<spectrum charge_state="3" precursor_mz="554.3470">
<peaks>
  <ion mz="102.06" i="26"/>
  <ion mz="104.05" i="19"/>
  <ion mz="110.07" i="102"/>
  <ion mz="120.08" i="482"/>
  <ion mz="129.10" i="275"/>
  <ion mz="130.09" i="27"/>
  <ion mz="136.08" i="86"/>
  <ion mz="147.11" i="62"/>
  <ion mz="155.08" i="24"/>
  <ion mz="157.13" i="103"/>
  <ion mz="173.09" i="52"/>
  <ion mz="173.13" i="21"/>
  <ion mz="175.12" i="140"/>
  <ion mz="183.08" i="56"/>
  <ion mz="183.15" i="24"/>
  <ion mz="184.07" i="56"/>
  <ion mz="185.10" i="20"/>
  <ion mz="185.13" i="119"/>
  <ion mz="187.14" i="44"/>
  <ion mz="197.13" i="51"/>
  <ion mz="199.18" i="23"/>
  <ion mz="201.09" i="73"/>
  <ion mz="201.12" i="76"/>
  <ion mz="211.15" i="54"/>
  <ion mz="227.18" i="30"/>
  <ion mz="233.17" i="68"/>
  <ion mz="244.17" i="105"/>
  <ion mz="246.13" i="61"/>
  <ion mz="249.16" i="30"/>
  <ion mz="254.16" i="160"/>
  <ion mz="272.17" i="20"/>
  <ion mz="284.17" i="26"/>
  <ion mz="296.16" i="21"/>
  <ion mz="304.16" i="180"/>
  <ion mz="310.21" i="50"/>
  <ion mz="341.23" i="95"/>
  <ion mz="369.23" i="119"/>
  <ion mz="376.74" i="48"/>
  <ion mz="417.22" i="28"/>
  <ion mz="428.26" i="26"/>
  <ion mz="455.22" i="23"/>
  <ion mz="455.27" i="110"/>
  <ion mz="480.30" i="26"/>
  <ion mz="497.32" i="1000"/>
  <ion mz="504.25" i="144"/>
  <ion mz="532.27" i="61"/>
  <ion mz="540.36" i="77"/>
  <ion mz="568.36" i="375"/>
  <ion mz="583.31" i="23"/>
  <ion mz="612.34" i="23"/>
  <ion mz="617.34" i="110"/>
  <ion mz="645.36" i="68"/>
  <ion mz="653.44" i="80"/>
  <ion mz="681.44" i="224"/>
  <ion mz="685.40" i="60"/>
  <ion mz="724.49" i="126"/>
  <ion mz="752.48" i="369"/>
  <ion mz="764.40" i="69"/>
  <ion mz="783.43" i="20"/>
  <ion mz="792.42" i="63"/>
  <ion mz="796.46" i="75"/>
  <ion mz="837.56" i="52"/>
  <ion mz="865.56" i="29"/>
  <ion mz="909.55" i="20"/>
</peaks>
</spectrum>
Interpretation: RAVAGLLALALDPRPK (99%)
Modified residues: none | Molecular formula: C75H133N23O19 | Error: +2.6 ppm | Matched intensity: 56% | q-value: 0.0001 | Protein match: Ribosomal RNA-processing protein 12 (NCU01675, Q1K5H7) | Protein positions: 136-151 | Protein's organism: Neurospora crassa | Precursor neutral mass: 1660.019 Da | Residues whose order the peaks leave open: R1-G5, A10-L11, P13-R14
Annotation: 129.10 y1-18 | 130.09 y1-17 | 147.11 y1 | 157.13 internal-LA-28 | 185.13 internal-LA | 199.18 internal-LL-28 | 227.18 internal-LL | 244.17 y2 | 249.16 y4^2+ | 254.16 internal-PR | 341.23 b7^2+ | 376.74 b8^2+ | 455.27 b5 | 480.30 y4-17 | 497.32 y4 | 540.36 a6 | 568.36 b6 | 612.34 y5 | 681.44 b7 | 724.49 a8 | 752.48 b8 | 796.46 y7 | 865.56 b9 | 909.55 y8

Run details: Origin (species): Neurospora crassa. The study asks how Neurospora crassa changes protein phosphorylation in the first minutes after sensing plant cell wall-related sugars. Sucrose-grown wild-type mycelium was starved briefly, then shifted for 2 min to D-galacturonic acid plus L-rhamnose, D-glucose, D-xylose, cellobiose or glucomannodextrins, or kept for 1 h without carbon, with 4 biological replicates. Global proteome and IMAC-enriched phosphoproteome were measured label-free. The sample: strain: FGSC 2489; genotype: wild type; medium: Vogel's salts, pre-grown on 2% sucrose; treatment: D-xylose; dose: 2 mM; time: 2 minute. The peptides result from digestion with trypsin. Instrument for these spectra: Q Exactive.